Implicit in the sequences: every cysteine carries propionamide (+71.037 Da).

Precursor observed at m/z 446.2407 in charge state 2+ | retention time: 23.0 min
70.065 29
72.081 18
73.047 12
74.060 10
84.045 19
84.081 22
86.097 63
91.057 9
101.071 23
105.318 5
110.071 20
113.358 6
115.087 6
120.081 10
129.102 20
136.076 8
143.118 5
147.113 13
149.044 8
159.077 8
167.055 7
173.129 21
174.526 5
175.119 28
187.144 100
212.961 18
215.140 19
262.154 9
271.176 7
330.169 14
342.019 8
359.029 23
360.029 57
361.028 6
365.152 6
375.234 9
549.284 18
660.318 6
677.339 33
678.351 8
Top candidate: TIQCLSR
Probability correct: 0.99
Modifications: only the fixed ones
Molecular formula: C36H66N12O12S
Calculated mass: 890.4644 Da
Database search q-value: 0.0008
Protein match: Propionyl-CoA carboxylase alpha chain, mitochondrial (PCCA, A0A3Q1LYL5)
Position in protein: 615-621
Interpreted peaks: 175.119 -> y1 +R, 262.154 -> y2 +S, 375.234 -> y3 +L, 549.284 -> y4 +C, 677.339 -> y5 +Q, 215.140 -> b2 +TI, 660.318 -> y5-NH3, 330.169 -> y5-H2O++, 74.060 -> a1, 187.144 -> a2, 84.045 -> immonium Q-NH3, 86.097 -> immonium L/I, 101.071 -> immonium Q

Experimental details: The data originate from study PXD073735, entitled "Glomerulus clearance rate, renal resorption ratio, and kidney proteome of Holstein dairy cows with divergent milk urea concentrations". Organism: Bos taurus. Conditions of this sample: strain: German Holstein; material: kidney cortex and medulla; medium: total mixed ration, 15% crude protein. The digesting enzyme was trypsin. Data were collected on Q Exactive HF.